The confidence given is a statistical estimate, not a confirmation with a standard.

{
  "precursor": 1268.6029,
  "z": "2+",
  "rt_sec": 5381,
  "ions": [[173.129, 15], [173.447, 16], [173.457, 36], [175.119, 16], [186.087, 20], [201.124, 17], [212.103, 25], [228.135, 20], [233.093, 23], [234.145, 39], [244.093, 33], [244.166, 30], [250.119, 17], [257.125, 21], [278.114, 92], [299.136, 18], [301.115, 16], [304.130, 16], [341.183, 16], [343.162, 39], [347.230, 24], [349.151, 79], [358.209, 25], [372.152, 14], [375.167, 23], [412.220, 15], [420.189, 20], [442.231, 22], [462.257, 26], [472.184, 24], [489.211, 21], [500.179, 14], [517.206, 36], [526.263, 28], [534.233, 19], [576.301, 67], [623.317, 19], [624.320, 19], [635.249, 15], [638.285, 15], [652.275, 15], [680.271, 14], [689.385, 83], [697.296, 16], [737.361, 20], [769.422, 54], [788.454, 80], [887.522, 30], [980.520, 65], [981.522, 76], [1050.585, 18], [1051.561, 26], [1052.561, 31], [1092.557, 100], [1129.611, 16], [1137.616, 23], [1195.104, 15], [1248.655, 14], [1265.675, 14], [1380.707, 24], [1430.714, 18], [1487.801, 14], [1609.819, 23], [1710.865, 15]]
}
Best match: YNAANYETTQDQSYVVLNDISK
Certainty: 99%
Modified residues: none
Molecular formula: C110H166N28O41
Precursor mass error: +5.8 ppm
Explained intensity: 51%
Bonds covered: 18 of 21
From protein: LytR/CpsA/Psr regulator C-terminal domain-containing protein (HMPREF0397_1146, D5RD61)
Residues whose order the peaks leave open: Y1-N2, T9-Q10, S21-K22
Fragment matches:
* 278.114 = b2
* 689.385 = y6
* 788.454 = y7
* 349.151 = b3
* 576.301 = y5
* 343.162 = int. LND
* 234.145 = y2
* 517.206 = b5-NH3
* 244.093 = int. QD
* 887.522 = y8
* 462.257 = y4
* 347.230 = y3
* 1380.707 = y12
* 1137.616 = y10
* 1609.819 = y14
* 442.231 = int. VLND
* 257.125 = int. NAA
* 186.087 = int. NA
* 228.135 = int. LN
* 420.189 = b4
* 534.233 = b5
* 1050.585 = y9
* 250.119 = a2
* 697.296 = b6
* 1710.865 = y15
* 372.152 = int. QDQ
* 1265.675 = y11
* 1248.655 = y11-NH3
* 680.271 = b6-NH3
Probable second peptide in the scan: SLDEGATLMSVNTYAPNPSNINPK/2 at m/z 1267.12, with b2 201.124, y2 244.166, y3 358.209, y7 769.422, y9 980.520, y10 1051.561

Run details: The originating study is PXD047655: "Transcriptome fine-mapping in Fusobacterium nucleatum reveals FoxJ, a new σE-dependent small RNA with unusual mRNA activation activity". Sample origin: Fusobacterium nucleatum subsp. nucleatum ATCC 23726. Recorded for this sample: strain: ATCC 23726; material: cells; genome: NZ_CP028109.1. The peptides come from proteins digested with trypsin. Fragmentation: HCD; instrument: Orbitrap Fusion.